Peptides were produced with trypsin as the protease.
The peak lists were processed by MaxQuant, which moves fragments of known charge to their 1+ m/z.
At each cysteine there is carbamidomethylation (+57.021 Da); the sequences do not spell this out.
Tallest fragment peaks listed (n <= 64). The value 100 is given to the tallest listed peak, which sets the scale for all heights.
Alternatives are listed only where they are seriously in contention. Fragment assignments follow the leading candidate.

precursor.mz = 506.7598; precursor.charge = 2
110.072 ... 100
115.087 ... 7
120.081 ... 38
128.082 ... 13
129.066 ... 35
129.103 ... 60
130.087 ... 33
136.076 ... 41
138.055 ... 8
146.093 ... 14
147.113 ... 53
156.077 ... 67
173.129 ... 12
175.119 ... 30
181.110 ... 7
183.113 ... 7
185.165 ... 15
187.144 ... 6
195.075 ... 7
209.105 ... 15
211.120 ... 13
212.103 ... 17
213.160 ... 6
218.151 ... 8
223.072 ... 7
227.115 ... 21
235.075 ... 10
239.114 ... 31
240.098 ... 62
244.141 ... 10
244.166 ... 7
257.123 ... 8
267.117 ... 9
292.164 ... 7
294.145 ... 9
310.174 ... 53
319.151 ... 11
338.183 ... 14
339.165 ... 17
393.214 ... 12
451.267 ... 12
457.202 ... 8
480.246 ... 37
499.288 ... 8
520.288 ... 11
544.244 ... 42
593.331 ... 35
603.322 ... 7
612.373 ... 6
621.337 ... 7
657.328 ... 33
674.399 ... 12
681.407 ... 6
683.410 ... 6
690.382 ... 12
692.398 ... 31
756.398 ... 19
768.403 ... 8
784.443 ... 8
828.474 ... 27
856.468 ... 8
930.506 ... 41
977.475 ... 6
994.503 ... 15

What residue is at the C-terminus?
K, that is, lysine.

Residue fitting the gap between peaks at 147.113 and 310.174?
Observed difference: 163.061. Matching residue: tyrosine (Y). Residue mass: 163.063.

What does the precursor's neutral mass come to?
Using (m/z − 1.00728) × 2, the mass is 1011.505 Da.

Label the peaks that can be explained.
y1-H2O	129.103
y1-NH3	130.087
Imm-Y	136.076
y1	147.113
b2-H2O	239.114
b2-NH3	240.098
b2	257.123
y2-H2O	292.164
y2	310.174
b3-H2O	338.183
b3-NH3	339.165
y3-CH4SO	393.214
b4-H2O	451.267
y4-CH4SO	480.246
y4	544.244
y5-CH4SO	593.331
y5	657.328
y6-CH4SO	692.398
y6	756.398

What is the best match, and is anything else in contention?
QQVLSM[+15.9949]YK
Confidence: confident, 99%

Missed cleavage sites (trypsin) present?
There are none.

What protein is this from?
Protein bcn92 (LOC118279831, A0A2H1V2F1, Spodoptera frugiperda), residues 8 to 15.